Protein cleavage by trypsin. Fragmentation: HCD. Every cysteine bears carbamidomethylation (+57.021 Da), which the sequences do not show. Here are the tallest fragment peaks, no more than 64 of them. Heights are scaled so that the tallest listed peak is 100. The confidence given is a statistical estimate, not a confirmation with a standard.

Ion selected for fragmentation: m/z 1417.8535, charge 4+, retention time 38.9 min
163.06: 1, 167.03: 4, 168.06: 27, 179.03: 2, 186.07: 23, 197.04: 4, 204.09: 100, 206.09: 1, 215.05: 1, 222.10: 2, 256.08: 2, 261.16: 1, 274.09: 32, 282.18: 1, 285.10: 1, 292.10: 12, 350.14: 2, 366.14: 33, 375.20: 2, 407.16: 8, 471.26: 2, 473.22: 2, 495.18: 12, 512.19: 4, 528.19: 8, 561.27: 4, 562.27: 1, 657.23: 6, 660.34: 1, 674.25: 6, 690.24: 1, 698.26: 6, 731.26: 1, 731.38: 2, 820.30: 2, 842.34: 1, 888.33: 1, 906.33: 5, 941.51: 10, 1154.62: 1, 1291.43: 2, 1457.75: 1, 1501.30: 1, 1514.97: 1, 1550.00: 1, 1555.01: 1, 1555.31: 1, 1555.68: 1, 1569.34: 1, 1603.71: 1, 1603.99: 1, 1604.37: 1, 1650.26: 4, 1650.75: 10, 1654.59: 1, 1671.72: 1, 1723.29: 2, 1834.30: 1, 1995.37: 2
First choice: unidentified